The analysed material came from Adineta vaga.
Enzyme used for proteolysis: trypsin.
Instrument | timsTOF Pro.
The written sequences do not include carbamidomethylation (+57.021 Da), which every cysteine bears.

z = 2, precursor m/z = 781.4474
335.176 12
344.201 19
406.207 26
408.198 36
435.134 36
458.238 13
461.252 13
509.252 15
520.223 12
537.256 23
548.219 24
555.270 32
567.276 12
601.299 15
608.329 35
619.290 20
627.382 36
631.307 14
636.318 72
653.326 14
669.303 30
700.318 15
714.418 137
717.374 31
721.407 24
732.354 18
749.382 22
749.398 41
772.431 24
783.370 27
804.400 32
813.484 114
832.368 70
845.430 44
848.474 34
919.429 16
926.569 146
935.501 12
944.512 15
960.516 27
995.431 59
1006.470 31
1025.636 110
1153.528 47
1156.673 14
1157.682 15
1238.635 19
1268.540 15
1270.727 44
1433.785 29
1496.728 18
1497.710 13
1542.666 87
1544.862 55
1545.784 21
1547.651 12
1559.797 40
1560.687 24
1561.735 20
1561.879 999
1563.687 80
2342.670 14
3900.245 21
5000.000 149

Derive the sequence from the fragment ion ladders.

At charge 2+, a precursor m/z of 781.4474 gives a neutral mass of 1560.880 Da.

y series, read from the C-terminus, starting from water plus a proton (19.018):
y ion 627.382: +608.364 = unidentified residues
y ion 714.418: +87.036 = S
y ion 813.484: +99.066 = V
y ion 926.569: +113.085 = L/I
y ion 1025.636: +99.067 = V
y ion 1156.673: +131.037 = M
y ion 1270.727: +114.054 = N
y ion 1433.785: +163.058 = Y
Interval from the last y ion to the full peptide (MH+): 128.10 = K

Series: b; read from: N-terminus; start: a proton (1.007):
b ion 406.207: +405.200 = unidentified residues
b ion 537.256: +131.049 = M
b ion 636.318: +99.062 = V
b ion 749.398: +113.080 = L/I
b ion 848.474: +99.076 = V
b ion 935.501: +87.027 = S
From the last b ion to the whole peptide (MH+, less water): 608.38 = unidentified residues

These singly charged ions give only part of the sequence: KYNMVLVS[gap 608.364]. Mass does not tell L from I, so L stands for either.

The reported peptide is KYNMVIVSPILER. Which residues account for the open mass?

Gap 608.364 -> PILER (608.365)
Calculated mass 1560.870 Da; observed 1560.880 Da.

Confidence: 99%
What each peak is:
- int. MVI, 344.201
- b3, 406.207
- a4, 509.252
- b4-NH3, 520.223
- b4, 537.256
- b5-NH3, 619.290
- y5, 627.382
- b5, 636.318
- y6, 714.418
- a6, 721.407
- b6, 749.398
- precursor-H2O 2+, 772.431
- y7, 813.484
- b7, 848.474
- y8, 926.569
- b8, 935.501
- y9, 1025.636
- y10, 1156.673
- y10 isotope, 1157.682
- y11, 1270.727
- y12, 1433.785
- precursor, 1561.879
Another precursor seems to contribute: QYCLYYEMAYR, charge 2, m/z 780.34; its peaks: y5 669.303, y6 832.368, y7 995.431, y9 1268.540